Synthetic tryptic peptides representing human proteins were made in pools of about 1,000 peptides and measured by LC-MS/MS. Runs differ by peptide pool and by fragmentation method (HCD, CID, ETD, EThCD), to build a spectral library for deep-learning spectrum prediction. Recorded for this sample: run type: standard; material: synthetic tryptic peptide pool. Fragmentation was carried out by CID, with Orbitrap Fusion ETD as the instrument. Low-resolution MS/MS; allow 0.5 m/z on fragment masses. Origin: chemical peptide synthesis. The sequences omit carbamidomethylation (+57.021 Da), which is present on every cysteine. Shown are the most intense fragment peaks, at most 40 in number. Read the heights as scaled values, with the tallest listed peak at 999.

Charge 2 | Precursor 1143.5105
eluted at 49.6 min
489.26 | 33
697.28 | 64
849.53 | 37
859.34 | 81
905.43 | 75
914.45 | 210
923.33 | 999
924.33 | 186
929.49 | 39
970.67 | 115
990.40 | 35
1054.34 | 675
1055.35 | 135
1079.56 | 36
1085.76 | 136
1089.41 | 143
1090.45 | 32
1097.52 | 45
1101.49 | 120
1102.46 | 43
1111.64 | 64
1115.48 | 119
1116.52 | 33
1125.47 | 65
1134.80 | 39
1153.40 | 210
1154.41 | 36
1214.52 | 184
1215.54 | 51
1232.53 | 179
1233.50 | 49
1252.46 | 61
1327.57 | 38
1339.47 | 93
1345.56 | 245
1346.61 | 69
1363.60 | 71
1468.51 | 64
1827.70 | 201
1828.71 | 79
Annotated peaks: 923.33 y7, 1054.34 y8, 1345.56 b12-H2O, 914.45 y15²⁺, 1153.40 y9, 1827.70 y15, 924.33 y7+i, 1214.52 b11-H2O, 1232.53 b11, 1055.35 y8+i, 1115.48 b10-H2O, 970.67 y16²⁺, 1339.47 y11, 1828.71 y15+i, 1363.60 b12, 697.28 y5, 1468.51 y12, 1252.46 y10, 1233.50 b11+i, 929.49 b8-H2O, 1154.41 y9+i, 1116.52 b10-H2O+i
Putative peptide: MLTLPFDESVVMPESQM[Oxidation]CR [probable]
Mods: oxidation on M17; Calculated monoisotopic mass: 2285.0200 Da; Error: -5.9 ppm; Intensity explained: 78%; Precursor neutral mass: 2285.006 Da; Order not fixed by the main ion series: M1-T3, P5-D7, P13-E14, S15-R19